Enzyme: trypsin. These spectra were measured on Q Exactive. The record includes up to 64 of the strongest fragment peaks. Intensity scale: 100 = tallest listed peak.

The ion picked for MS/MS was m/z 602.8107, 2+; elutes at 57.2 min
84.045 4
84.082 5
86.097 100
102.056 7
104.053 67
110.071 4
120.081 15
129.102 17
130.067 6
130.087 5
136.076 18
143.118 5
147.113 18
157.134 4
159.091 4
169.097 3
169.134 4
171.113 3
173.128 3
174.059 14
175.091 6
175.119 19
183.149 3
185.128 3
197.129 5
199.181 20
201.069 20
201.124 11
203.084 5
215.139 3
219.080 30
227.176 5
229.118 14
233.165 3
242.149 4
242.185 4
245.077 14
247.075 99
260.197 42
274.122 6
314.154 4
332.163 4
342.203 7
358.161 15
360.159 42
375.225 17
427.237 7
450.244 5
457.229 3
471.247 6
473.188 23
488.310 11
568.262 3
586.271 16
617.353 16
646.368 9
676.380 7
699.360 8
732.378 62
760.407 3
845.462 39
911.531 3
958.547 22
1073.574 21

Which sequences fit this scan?
MDLIDELDLK
P(correct): 99%
Runners-up: none

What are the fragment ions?
147.113 y1, 260.197 y2, 375.225 y3, 488.310 y4, 617.353 y5, 732.378 y6, 845.462 y7, 958.547 y8, 1073.574 y9, 247.075 b2, 360.159 b3, 129.102 y1-H2O, 130.087 y1-NH3, 242.185 y2-H2O, 219.080 a2, 332.163 a3, 199.181 internal LI-CO, 201.124 internal DL-CO, 227.176 internal LI, 229.118 internal DL, 245.077 internal DE, 342.203 internal DLI, 358.161 internal IDE, 457.229 internal DLID, 471.247 internal LIDE, 473.188 internal DELD, 84.045 immonium E-H2O, 84.082 immonium K-NH3, 86.097 immonium L/I, 102.056 immonium E, 104.053 immonium M

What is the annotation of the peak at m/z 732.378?
m/z 732.378 is identified as y6, representing the last 6 residues (DELDLK), charge 1+.

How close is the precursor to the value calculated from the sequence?
By calculation the m/z is 602.8101, which means an error of +1.0 ppm.

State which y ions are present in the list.
y1, y2, y3, y4, y5, y6, y7, y8 and y9.